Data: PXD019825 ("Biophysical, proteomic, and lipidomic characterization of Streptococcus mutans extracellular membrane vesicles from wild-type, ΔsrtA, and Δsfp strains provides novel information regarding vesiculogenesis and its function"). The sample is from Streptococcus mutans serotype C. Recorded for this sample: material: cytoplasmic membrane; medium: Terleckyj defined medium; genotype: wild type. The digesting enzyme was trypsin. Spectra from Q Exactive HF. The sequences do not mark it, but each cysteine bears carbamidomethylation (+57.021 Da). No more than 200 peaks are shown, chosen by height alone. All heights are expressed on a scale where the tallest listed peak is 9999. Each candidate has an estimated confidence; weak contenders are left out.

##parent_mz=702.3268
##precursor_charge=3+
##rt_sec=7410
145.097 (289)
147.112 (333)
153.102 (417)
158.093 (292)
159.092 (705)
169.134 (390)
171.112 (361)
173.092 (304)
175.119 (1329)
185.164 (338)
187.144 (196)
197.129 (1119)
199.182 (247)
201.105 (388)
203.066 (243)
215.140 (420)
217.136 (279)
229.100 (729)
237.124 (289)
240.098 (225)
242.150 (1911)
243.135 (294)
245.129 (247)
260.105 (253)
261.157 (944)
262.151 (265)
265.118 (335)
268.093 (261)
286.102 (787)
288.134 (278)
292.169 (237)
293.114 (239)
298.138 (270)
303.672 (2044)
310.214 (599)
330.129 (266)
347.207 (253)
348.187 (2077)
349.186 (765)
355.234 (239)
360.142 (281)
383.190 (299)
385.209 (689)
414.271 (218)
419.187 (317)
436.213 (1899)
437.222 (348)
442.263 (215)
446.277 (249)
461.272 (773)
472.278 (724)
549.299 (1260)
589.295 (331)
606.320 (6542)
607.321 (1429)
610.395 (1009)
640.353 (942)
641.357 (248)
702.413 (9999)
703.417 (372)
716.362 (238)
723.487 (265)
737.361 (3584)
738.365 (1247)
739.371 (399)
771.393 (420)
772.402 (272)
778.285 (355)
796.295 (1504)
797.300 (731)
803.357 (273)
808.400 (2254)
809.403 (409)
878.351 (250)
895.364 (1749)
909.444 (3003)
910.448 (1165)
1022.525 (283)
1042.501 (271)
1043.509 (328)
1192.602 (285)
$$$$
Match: N[Deamidated]STYEEAVSTLTAMGISSSR [almost certain]
Share of listed intensity explained: 54% | Bond coverage: 13 of 19 | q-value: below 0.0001
Ions assigned:
- 175.119: y1
- 262.151: y2
- 349.186: y3
- 436.213: y4
- 549.299: y5
- 606.320: y6
- 737.361: y7
- 808.400: y8
- 909.444: y9
- 1022.525: y10
- 203.066: b2
- 796.295: b7
- 895.364: b8
- 158.093: y1-NH3
- 245.129: y2-NH3
- 419.187: y4-NH3
- 589.295: y6-NH3
- 1192.602: y12-H2O
- 286.102: b3-H2O
- 778.285: b7-H2O
- 878.351: b8-NH3
- 145.097: internal TA-CO
- 171.112: internal AV
- 173.092: internal TA
- 187.144: internal TL-CO
- 197.129: internal TL-H2O
- 215.140: internal TL
- 237.124: internal TY-CO
- 260.105: internal AMG
- 265.118: internal TY
- 293.114: internal YE
- 330.129: internal EEA
- 607.321: y6 iso1
- 738.365: y7 iso1
- 739.371: y7 iso2
- 797.300: b7 iso1
- 809.403: y8 iso1
- 910.448: y9 iso1